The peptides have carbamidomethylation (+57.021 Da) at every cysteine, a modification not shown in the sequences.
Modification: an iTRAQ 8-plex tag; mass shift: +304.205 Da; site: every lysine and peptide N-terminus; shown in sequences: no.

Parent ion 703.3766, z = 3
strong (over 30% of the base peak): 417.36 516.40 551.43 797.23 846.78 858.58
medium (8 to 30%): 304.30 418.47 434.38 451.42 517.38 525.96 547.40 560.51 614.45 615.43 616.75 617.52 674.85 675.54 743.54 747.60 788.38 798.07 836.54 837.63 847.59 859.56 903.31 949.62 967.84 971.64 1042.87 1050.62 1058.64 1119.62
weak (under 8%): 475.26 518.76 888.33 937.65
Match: EICELTSIDQVVLER (99%)
Mods: only the fixed ones | Theoretical neutral mass: 2107.1138 Da | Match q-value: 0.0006 | Protein match: Unconventional myosin-Ib (Myo1b, Q05096) | Order taken from the database: C3-E4
Annotated peaks: y2 = 304.30, y3 = 417.36, y4 = 516.40, y6 = 743.54, y7 = 858.58, y8 = 971.64, y9 = 1058.64, b1 = 434.38, b2 = 547.40, b4 = 836.54, b5 = 949.62, b5++ = 475.26, b6 = 1050.62, b10++ = 747.60, b11++ = 797.23, b12++ = 846.78, b13++ = 903.31, b14++ = 967.84, b7-H2O++ = 560.51, y3 13C = 418.47, y4 13C = 517.38, b4 13C = 837.63, y7 13C = 859.56

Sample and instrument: Sample: Rattus rattus. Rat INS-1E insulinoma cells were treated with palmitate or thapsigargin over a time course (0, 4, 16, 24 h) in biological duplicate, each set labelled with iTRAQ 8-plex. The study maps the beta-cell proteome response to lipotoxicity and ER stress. Sample details: material: INS-1E insulinoma cells; strain: INS-1E. Peptides were produced with trypsin as the protease. Instrument: LTQ Orbitrap Velos; fragmentation: CID. The fragment scans are low resolution (about ±0.5 m/z).